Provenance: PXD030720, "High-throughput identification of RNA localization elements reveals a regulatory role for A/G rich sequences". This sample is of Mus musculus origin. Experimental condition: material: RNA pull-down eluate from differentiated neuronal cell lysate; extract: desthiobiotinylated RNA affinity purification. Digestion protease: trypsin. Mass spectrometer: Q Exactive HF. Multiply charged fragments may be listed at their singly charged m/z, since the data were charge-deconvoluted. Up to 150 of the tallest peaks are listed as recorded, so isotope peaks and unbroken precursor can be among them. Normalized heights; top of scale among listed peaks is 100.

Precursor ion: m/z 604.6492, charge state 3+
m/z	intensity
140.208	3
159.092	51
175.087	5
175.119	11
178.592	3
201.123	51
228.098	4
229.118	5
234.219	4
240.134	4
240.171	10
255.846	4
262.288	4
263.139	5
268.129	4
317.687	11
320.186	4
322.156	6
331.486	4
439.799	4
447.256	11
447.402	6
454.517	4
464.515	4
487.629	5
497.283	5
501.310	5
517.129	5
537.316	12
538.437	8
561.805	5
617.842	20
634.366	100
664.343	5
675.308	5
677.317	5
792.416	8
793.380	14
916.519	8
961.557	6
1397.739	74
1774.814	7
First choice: DLWYLETEKPPPPAR, good, 90%
PTMs: none
Chemical formula: C85H126N20O24
Calculated monoisotopic mass: 1810.9254 Da
Mass error: +0.2 ppm
Share of listed intensity explained: 66%
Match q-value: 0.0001
Protein match: Host cell factor 1 (Hcfc1, Q61191)
Position in protein: 355-369
Organism: Mus musculus
Precursor neutral mass: 1810.926 Da
Residues the ladder does not order: D1-L2, L5-K9, P11-A14
Matched peaks: y1 at 175.119 | y5 at 537.316 | y6 at 634.366 | y6^2+ at 317.687 | y11^2+ at 617.842 | y12 at 1397.739 | y13^2+ at 792.416 | b2 at 229.118 | a2 at 201.123 | imm(W) at 159.092